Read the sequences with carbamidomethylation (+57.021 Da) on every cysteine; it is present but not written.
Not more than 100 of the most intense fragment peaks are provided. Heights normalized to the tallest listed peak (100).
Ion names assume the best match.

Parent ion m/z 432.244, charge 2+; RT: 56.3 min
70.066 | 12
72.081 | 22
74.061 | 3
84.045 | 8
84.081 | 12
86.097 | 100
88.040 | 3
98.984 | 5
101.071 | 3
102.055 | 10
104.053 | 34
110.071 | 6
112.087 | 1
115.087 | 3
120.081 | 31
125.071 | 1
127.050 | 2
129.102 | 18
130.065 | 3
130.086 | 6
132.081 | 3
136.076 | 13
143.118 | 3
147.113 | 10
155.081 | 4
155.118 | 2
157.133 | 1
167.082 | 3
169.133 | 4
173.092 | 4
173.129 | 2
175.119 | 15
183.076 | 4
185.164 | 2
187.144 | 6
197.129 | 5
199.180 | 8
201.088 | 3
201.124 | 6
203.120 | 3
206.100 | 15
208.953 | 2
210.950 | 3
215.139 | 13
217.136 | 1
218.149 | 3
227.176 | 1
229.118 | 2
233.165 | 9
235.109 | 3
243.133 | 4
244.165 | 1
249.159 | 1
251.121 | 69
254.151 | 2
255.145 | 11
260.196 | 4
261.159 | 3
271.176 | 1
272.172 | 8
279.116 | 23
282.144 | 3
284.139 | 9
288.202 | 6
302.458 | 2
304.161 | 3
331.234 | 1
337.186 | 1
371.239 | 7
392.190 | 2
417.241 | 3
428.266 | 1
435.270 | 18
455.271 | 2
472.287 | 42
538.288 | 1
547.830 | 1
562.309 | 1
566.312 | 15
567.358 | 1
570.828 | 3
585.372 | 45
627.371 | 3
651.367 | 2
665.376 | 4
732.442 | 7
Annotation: 175.119 y1 +R; 272.172 y2 +P; 371.239 y3 +V; 472.287 y4 +T; 585.372 y5 +I; 732.442 y6 +F; 279.116 b2 +MF; 255.145 y2-NH3; 567.358 y5-H2O; 251.121 a2; 169.133 int VP-CO; 173.129 int TV-CO; 187.144 int IT-CO; 197.129 int VP; 201.124 int TV; 215.139 int IT; 233.165 int FI-CO; 261.159 int FI; 70.066 imm P; 72.081 imm V; 74.061 imm T; 86.097 imm L/I; 104.053 imm M; 112.087 imm R-NH3; 120.081 imm F
Assignment: MFITVPR
Reliability: secure
Formula: C40H66N10O9S
Explained intensity: 64%
Cleavages seen: 6 of 6
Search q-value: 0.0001
Protein match: Bee-milk protein (100116091, A0A7M6UFA6)
Position in protein: 63-69
Species: Nasonia vitripennis
Precursor neutral mass: 862.473 Da
Residues whose order the peaks leave open: none

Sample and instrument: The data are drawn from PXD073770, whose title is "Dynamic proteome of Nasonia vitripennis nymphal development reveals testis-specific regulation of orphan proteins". Species of origin: Nasonia vitripennis. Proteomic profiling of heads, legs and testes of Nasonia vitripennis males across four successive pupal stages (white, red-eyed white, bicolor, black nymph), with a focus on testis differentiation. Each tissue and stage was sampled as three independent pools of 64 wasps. Proteins were subjected to digestion with trypsin. The instrument in this experiment was Q Exactive HF.